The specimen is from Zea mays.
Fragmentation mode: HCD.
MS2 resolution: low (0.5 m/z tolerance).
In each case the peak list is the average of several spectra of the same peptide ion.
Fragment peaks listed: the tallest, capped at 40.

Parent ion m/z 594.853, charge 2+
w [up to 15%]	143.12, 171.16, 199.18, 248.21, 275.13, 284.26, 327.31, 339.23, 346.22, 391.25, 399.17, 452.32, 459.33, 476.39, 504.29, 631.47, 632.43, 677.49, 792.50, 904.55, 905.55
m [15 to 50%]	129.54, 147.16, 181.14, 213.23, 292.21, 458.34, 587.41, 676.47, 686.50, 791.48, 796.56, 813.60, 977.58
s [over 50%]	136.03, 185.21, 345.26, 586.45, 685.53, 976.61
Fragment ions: 136.03 imm Y, 147.16 y_1, 185.21 a_2, 213.23 b_2, 248.21 y_2, 327.31 y_3-H2O, 345.26 y_3, 458.34 y_4, 459.33 y_4 M+1, 476.39 a_4, 504.29 b_4, 586.45 y_6, 587.41 y_6 M+1, 632.43 a_6, 685.53 y_7, 686.50 y_7 M+1, 796.56 y_8-NH3, 813.60 y_8, 976.61 y_9, 977.58 y_9 M+1
Best match: LVYQVGALPTK
Est. probability: 0.99
Theoretical neutral mass: 1187.6914 Da | Bond coverage: 8 of 10 | Order not fixed by the main ion series: L1-V2, G6-A7